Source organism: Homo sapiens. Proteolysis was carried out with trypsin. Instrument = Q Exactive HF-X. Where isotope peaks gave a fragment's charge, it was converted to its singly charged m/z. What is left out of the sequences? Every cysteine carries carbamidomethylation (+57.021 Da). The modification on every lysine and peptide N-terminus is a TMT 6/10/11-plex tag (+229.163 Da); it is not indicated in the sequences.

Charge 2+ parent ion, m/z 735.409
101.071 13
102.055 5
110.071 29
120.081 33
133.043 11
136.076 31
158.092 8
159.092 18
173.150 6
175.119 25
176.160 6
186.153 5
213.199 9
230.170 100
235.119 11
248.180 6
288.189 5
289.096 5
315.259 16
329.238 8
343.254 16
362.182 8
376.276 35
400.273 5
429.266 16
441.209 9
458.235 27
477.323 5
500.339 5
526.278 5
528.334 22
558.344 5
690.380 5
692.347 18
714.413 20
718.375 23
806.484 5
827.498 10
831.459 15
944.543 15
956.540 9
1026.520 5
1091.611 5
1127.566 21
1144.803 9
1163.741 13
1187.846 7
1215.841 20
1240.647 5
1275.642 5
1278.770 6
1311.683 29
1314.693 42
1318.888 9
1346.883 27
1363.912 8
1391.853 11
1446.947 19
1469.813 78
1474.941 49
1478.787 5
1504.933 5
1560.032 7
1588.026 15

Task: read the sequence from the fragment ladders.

The precursor sits at m/z 735.409 with charge 2+, so the neutral mass is 1468.803 Da.

In the y series, reading runs from the C-terminus and begins at water plus a proton (19.018):
y1 175.119: +156.101 = R
y? 526.278: +351.159 = a gap, not read here
y? 1026.520: +500.242 = a gap, not read here
y? 1127.566: +101.046 = T
End of the y ladder to MH+: 342.24 = L/I with the terminal +229.16

Beginning at a proton (1.007), read the b ions from the N-terminus:
b1 343.254: +342.247 = L/I with the terminal +229.16
b3 558.344: +215.090 = perhaps N + T, or Q + S (order unknown)
b4 718.375: +160.031 = C(+57.02)
b5 831.459: +113.084 = L/I
b6 944.543: +113.084 = L/I
b7 1091.611: +147.068 = F
Step from the last b ion to MH+ less water: 360.19 = a gap, not read here

Joining the ladders at b 558.344 and y 1026.520: 114.05 = N
Joining the ladders at b 1091.611 and y 175.119: 204.09 = perhaps F + G (order unknown)

Putting the steps together: LTNCLLF[204.09 Da]R. This is not a full sequence. L = Leu or Ile.

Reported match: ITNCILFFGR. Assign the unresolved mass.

204.09: FG, 204.090 by calculation
Peptide mass: 1468.806 Da (calculated).

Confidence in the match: very high, 99%
Explained peaks: y1 = 175.119; y4 = 526.278; y8 = 1026.520; y9 = 1127.566; b1 = 343.254; b3 = 558.344; b4 = 718.375; b5 = 831.459; b6 = 944.543; b7 = 1091.611; y1-NH3 = 158.092; y3-NH3 = 362.182; a1 = 315.259; a4 = 690.380; parent = 1469.813; imm(F) = 120.081; imm(C(cam)) = 133.043; cleaved tag = 230.170